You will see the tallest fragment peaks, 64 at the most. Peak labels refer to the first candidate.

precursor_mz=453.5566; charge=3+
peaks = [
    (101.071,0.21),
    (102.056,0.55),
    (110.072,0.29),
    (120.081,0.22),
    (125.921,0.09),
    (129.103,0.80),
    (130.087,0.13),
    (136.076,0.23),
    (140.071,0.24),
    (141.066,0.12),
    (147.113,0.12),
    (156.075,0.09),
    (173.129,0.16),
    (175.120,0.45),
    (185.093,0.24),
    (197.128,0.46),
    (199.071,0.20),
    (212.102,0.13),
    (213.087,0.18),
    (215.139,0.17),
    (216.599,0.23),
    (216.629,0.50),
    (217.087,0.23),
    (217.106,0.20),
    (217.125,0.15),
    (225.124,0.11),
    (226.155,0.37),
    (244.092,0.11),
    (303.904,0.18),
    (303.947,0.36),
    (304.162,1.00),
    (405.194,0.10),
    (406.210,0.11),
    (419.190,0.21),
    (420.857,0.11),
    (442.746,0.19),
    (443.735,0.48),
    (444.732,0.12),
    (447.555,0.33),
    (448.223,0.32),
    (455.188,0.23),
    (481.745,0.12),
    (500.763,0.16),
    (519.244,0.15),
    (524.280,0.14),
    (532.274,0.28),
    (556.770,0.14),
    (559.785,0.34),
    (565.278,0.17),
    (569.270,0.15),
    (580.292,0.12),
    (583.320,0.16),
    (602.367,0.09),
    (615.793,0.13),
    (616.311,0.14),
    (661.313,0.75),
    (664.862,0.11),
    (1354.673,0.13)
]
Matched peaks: y2 at 304.162, y5 at 661.313, E immonium at 102.056, y7^2 at 443.735, y1 at 175.120, p-H2O^3 at 447.555, y4 at 532.274, b4-H2O at 455.188, y3 at 419.190, a1 at 101.071, b2-NH3 at 213.087, y9^2 at 565.278, y8^2 at 500.763, b9-H2O^2 at 519.244, y9-NH3^2 at 556.770, b2-H2O at 212.102, y10^2 at 615.793, b7-H2O^2 at 405.194
Proposed peptide: QTENPKELDER (99%)
Mods: none
Elemental formula: C55H91N17O23
Mass error: +0.4 ppm
Bonds covered: 9 of 10
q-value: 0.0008
Species: Mus musculus
Precursor neutral mass: 1357.648 Da
Order not shown by the fragments: P5-K6

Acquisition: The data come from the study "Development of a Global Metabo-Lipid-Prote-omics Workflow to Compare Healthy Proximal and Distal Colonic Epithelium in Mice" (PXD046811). Origin (species): Mus musculus. Digestion was done with trypsin. How were the spectra acquired? On Q Exactive HF-X, using HCD.